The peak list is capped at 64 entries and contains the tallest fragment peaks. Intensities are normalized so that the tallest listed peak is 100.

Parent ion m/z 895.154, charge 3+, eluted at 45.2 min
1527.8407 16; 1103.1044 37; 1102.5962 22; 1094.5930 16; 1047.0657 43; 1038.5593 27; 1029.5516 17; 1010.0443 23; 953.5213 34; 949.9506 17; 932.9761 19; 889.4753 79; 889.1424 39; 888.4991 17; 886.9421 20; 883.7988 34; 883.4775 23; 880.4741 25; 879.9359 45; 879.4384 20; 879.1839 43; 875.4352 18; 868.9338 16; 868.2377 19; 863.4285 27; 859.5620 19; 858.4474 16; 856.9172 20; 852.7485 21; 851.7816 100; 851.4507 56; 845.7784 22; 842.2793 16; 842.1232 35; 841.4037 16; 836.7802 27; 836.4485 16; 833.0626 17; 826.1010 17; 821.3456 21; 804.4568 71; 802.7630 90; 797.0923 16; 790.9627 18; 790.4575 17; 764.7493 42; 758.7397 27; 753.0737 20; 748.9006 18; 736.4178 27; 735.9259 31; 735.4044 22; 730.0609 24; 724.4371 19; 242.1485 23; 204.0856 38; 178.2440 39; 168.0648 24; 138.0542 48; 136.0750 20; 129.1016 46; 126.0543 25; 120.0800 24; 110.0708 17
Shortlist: {"IQRTPKIQVYSRHPAENGKSNFL": 0.90}
PTMs: none | Molecular formula: C119H191N37O34 | Explained intensity: 25% | Bond coverage: 8 of 22 | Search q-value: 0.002 | Species: Homo sapiens | Measured neutral mass: 2682.440 Da | Residues the ladder does not order: I1-Q2, R3-K6, I7-R12, P14-A15, E16-N17, S20-L23
Marked peaks:
ion	m/z
b2	242.1485
b6	724.4371
b12^2	735.9259
b13^2	804.4568
b15^2	888.4991
b17^2	1010.0443
b18^2	1038.5593
b19^2	1102.5962
b18-18^2	1029.5516
prec-18^3	889.1424
prec-17^3	889.4753
H immonium	110.0708
F immonium	120.0800
Y immonium	136.0750
b19^2 isotope	1103.1044

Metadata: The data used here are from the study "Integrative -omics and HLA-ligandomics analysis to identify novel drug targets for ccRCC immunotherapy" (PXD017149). The sample analysed here came from Homo sapiens. A protease was not used on the sample before the peptides were measured. Measured on LTQ Orbitrap (HCD).